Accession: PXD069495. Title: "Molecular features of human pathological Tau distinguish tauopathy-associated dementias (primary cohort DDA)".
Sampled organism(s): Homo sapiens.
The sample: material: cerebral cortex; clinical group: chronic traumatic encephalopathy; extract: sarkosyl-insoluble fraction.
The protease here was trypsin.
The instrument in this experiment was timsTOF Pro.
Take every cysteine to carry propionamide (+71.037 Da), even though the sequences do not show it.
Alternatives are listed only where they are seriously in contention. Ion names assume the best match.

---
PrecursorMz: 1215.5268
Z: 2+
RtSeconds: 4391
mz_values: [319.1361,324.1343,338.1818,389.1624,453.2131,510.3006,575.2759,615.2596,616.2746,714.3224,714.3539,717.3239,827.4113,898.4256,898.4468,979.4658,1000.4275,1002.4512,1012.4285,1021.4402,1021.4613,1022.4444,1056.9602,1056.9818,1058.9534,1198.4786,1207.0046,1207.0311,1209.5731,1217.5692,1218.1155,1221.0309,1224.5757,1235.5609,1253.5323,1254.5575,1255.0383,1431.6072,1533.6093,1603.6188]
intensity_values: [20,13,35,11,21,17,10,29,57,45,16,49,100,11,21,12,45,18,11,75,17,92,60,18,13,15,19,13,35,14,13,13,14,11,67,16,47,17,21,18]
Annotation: 338.1818 y2 +YR; 453.2131 y3 +D; 616.2746 y4 +Y; 717.3239 y5 +T; 1000.4275 y8 +PDA; 1603.6188 y13; 1021.4402 y17++; 1056.9602 y18++ +A; 389.1624 b3 +WMA; 615.2596 b5 +PE; 714.3224 b6 +V; 827.4113 b7 +I; 898.4468 b8 +A; 1012.4285 y17-H2O++; 1207.0046 p-NH3++
Sequence: WMAPEVIACDENPDATYDYR (99%)
Modified residues: only the fixed ones
Formula: C106H152N26O36S2
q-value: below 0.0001
Cleavage: one end was not made by the enzyme
Order not fixed by the main ion series: W1-M2, P4-E5, C9-N12, P13-A15, Y19-R20